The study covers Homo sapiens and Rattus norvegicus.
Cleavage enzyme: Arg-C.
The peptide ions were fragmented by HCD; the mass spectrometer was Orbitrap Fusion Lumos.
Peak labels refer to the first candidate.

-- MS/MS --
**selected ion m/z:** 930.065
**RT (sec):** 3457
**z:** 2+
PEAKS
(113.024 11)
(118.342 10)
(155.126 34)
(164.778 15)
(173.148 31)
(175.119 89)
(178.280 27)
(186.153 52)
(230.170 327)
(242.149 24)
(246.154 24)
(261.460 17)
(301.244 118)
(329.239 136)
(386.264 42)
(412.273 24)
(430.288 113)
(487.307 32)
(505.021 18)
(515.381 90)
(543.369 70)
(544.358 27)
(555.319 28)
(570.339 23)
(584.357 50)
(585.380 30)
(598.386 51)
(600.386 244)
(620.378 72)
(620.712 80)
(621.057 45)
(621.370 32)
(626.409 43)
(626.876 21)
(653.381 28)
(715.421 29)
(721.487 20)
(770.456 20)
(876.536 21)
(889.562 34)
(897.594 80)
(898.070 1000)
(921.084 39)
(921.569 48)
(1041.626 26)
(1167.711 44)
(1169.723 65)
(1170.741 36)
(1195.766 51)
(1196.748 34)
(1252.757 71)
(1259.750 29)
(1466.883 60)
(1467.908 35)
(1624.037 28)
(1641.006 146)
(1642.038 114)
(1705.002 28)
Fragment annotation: y1 +R = 175.119; y2 +A = 246.154; y4 +QL = 487.307; y5 +I = 600.386; y6 +D = 715.421; y8 +PK(tmt) = 1169.723; b1 +(tmt)-V = 329.239; b2 +T = 430.288; b3 +I = 543.369; b7 = 1259.750; y9-CH4SO = 1252.757; b2-H2O = 412.273; b4-CH4SO = 626.409; b7-H2O++ = 621.370; a1 = 301.244; a3 = 515.381; precursor-CH4SO++ = 898.070; whole tag = 230.170
Match: (tmt)-VTIM(ox)PK(tmt)DIQLAR (confident, 99%)
PTMs: a TMT 6/10/11-plex tag on the N-terminus, oxidation on M4 and a TMT 6/10/11-plex tag on K6 | Elemental formula: C77[13C]8H149N19[15N]2O22S | Theoretical neutral mass: 1858.1116 Da | Observed mass: 1858.115 Da | Residues the ladder does not order: P5-K6, Q9-L10